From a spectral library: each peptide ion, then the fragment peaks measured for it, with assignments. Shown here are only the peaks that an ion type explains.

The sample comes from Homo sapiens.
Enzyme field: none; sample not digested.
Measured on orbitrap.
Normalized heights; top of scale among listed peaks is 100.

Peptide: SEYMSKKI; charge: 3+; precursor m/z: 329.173
(84.045, 8%) = imm E-H2O
(84.082, 17%) = imm K-NH3
(86.097, 100%) = imm L/I
(104.054, 35%) = imm M
(132.102, 14%) = y1
(136.076, 79%) = imm Y
(189.087, 62%) = a2
(216.134, 36%) = int(SK)
(217.082, 20%) = b2
(243.170, 6%) = y2-NH3
(257.197, 9%) = int(KK)
(260.198, 37%) = y2
(265.119, 25%) = int(EY-CO)
(267.117, 35%) = int(YM-CO)
(293.113, 3%) = int(EY)
(295.112, 4%) = int(YM)
(303.685, 9%) = y5++
(344.230, 13%) = int(SKK)
(347.176, 4%) = int(MSK)
(388.291, 8%) = y3
(440.734, 27%) = y7-H2O++
(457.315, 4%) = y4-H2O
(475.328, 44%) = y4
(606.366, 38%) = y5
(769.428, 42%) = y6
Match confidence: 99%

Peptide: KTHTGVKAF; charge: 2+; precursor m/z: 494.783
(72.082, 5%) = imm V
(74.061, 3%) = imm T
(84.082, 55%) = imm K-NH3
(101.108, 5%) = a1
(110.072, 15%) = imm H
(120.081, 14%) = imm F
(166.087, 34%) = y1
(212.139, 4%) = b2-H2O
(230.150, 9%) = b2
(237.123, 22%) = y2
(239.114, 10%) = int(TH)
(348.197, 6%) = y3-NH3
(356.229, 3%) = int(GVKA)
(365.219, 7%) = y3
(371.207, 14%) = y7-H2O++
(376.725, 7%) = b7++
(395.205, 3%) = int(HTGV)
(430.736, 4%) = y8++
(468.260, 3%) = b4
(521.310, 5%) = y5
(606.334, 11%) = b6-H2O
(622.363, 12%) = y6
(624.349, 20%) = b6
(741.402, 3%) = y7-H2O
(752.436, 10%) = b7
(759.419, 41%) = y7
(823.481, 42%) = b8
(860.464, 7%) = y8
(988.555, 100%) = precursor
Match confidence: 99%